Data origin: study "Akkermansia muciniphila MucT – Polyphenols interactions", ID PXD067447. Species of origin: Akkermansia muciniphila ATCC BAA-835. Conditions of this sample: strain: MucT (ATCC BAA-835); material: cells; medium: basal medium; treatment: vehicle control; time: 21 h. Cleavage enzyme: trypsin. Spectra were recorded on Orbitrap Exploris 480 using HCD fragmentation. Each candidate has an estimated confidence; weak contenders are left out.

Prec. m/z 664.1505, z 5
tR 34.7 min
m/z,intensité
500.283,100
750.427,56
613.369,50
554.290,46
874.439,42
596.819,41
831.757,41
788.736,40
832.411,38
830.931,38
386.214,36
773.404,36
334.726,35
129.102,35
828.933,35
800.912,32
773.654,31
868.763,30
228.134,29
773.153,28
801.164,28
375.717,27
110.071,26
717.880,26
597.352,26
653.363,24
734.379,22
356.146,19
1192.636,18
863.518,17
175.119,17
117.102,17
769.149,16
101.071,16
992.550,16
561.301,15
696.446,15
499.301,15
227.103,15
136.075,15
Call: VQKQLVQEYGREPTPEEIAEEIHLPVER
Assignment confidence: 99%
Mods: none | Formula: C146H234N40O48 | Theoretical neutral mass: 3315.7099 Da | Error: +1.9 ppm | Backbone bonds with an ion: 16 of 27 | Source protein: RNA polymerase sigma factor SigA (sigA, B2UM02) | Position in protein: 538-565 | Organism: Akkermansia muciniphila | Order taken from the database: V1-Q2, K3-V6, G10-T14, P15-E16, P25-E27
Peak assignments:
m/z 101.07: imm. Q
m/z 110.07: imm. H
m/z 136.08: imm. Y
m/z 175.12: y1
m/z 227.10: internal-EP
m/z 228.13: b2
m/z 356.15: internal-PEE
m/z 375.72: y6(2+)
m/z 500.28: y4
m/z 554.29: y14(3+)
m/z 561.30: y9(2+)
m/z 596.82: y10(2+)
m/z 613.37: y5
m/z 653.36: y11(2+)
m/z 696.45: b6
m/z 717.88: y12(2+)
m/z 734.38: y19(3+)
m/z 750.43: y6
m/z 773.40: y13-H2O(2+)
m/z 788.74: y20(3+)
m/z 828.93: b14(2+)
m/z 830.93: y14(2+)
m/z 831.76: y21(3+)
m/z 863.52: y7
m/z 874.44: y22(3+)
m/z 992.55: y8
m/z 1192.64: y10